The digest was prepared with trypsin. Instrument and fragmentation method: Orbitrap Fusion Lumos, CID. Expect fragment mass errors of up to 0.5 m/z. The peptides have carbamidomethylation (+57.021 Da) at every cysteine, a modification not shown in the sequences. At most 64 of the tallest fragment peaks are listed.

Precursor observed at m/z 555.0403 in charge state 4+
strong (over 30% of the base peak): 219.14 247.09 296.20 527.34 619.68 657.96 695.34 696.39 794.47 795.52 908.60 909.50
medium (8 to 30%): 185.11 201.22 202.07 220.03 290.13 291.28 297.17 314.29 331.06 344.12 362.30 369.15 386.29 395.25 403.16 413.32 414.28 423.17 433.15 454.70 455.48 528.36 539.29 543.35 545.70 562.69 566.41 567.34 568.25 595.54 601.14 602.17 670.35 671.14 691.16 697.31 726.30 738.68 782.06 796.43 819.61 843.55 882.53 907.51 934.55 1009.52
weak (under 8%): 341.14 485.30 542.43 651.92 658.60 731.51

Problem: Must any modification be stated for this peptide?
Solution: Yes. Present: oxidation on M1.

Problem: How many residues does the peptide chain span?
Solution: Peptide length = 21 residues.

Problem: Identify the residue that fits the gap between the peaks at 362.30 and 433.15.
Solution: The spacing of 70.85 matches alanine (A), whose residue mass is 71.04.

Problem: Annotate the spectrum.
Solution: 657.96 is y19^3, 219.14 is a2, 247.09 is b2, 619.68 is y18^3, 527.34 is y5, 566.41 is b10^2, 413.32 is y4-NH3, 670.35 is y13^2, 882.53 is y9-H2O, 344.12 is b3-H2O, 738.68 is b14^2, 843.55 is y16^2, 433.15 is b4, 782.06 is b15^2, 331.06 is y3, 362.30 is b3, 726.30 is y14^2, 485.30 is y10-H2O^2

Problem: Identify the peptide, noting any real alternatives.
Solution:
#1 M(ox)VDAVSFLHDVSTGSKPVVGR (near certain)

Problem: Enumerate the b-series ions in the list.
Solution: b2, b3, b4, b10, b14 and b15.

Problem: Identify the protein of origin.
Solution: dihydrouracil dehydrogenase (NAD(+)) (H641_03827, U1GK06), residues 251 to 271; it is shared, with other genes numbering 1.